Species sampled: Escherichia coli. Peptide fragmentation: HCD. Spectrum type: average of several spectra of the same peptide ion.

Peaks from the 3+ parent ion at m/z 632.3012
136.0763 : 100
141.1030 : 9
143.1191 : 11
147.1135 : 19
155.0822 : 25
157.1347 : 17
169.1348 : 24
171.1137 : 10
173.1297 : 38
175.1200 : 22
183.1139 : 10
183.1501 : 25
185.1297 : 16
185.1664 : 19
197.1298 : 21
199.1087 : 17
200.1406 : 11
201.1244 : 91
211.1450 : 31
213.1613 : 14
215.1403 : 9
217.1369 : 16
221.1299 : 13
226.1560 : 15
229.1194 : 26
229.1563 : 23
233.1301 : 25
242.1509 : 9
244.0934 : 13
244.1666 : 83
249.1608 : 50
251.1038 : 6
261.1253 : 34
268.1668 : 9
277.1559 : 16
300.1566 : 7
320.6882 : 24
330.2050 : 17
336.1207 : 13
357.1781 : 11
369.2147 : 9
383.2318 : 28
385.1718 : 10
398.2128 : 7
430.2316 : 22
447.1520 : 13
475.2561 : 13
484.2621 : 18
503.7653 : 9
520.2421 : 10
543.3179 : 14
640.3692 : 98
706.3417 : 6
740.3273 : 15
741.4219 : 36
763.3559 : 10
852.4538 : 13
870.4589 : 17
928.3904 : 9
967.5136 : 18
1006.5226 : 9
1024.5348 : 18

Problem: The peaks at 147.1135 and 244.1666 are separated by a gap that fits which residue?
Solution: The interval measures 97.0531 and matches proline (P), residue mass 97.0528.

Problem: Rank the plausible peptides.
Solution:
  YLQDYGMGPETPLGEPK	very strong

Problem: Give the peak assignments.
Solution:
136.0763  Y immonium
640.3692  y6
244.1666  y2
249.1608  a2
741.4219  y7
211.1450  int. PL
155.0822  int. GP
183.1501  int. PL-CO
320.6882  y6++
430.2316  y4
147.1135  y1
484.2621  y9++
967.5136  y9
1024.5348  y10
199.1087  int. TP
870.4589  y8
277.1559  b2
226.1560  y2-H2O
740.3273  b6
543.3179  y5
852.4538  y8-H2O
244.0934  int. QD
475.2561  y9-H2O++
336.1207  int. DYG
357.1781  int. LQD
143.1191  int. LG-CO
520.2421  b4
171.1137  int. LG
385.1718  int. GPET
369.2147  int. TPLG
268.1668  int. PLG
503.7653  y10-H2O++
242.1509  int. LQ
1006.5226  y10-H2O
928.3904  b8
300.1566  int. LGE

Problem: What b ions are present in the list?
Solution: b2, b4, b6 and b8.

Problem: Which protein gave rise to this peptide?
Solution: Fumarate reductase flavoprotein subunit (frdA, P00363), residues 263 to 279.

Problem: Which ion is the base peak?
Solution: m/z 136.0763 is identified as Y immonium, representing the immonium ion of tyrosine.

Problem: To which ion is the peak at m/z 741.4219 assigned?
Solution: You are looking at y7 at m/z 741.4219, which corresponds to the last 7 residues (TPLGEPK), charge 1+.